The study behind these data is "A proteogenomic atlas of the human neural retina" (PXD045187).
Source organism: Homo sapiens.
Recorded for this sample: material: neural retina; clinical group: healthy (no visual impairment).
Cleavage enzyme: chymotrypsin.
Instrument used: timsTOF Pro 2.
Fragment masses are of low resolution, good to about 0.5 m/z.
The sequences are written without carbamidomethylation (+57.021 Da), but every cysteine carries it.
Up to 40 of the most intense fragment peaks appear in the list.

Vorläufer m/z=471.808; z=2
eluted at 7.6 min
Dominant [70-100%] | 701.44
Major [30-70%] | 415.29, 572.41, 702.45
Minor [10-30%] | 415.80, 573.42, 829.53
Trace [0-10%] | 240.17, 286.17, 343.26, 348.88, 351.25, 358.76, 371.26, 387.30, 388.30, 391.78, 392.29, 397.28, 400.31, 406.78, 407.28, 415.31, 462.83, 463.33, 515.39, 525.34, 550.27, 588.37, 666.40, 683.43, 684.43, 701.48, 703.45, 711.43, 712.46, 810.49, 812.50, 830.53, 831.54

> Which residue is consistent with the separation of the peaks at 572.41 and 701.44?
The interval measures 129.03 and matches glutamate (E), residue mass 129.04.

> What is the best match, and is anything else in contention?
IKEGKRVL
Certainty: firm

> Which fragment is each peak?
351.25 y6 2+ | 371.26 b3 | 387.30 y3 | 415.29 y7 2+ | 572.41 y5 | 573.42 y5 isotope | 683.43 y6-H2O | 701.44 y6 | 829.53 y7 | 830.53 y7 isotope

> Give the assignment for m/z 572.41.
The peak at m/z 572.41 belongs to y5, i.e. the last 5 residues (GKRVL), charge 1+.